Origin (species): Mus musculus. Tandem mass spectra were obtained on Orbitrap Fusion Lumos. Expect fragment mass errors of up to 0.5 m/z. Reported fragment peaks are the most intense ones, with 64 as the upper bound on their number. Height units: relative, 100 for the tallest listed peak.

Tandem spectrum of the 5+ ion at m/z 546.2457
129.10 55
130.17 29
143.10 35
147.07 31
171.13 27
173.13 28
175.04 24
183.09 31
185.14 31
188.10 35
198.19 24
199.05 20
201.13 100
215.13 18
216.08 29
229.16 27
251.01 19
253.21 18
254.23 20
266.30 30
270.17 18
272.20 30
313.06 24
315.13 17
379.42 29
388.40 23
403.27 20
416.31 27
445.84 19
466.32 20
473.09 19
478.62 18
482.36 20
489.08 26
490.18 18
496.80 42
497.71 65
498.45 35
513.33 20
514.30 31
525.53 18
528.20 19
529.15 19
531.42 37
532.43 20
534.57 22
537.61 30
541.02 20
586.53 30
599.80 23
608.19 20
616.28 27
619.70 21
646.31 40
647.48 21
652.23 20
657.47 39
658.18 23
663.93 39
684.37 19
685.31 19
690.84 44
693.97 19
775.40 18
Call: NTVDLVNTHHLHSSS(ph)DDEDDRLK (prob. 45%); NTVDLVNTHHLHS(ph)SSDDEDDRLK (prob. 30%); NTVDLVNTHHLHSS(ph)SDDEDDRLK (prob. 15%); NTVDLVNT(ph)HHLHSSSDDEDDRLK (prob. 5%)
Explained peaks, taking the likeliest candidate: 147.07: y1, 416.31: y3, 531.42: y4, 266.30: y4++, 646.31: y5, 775.40: y6, 445.84: y7++, 216.08: b2, 315.13: b3, 497.71: b9++, 129.10: y1-H2O, 188.10: a2, 647.48: y5 isotope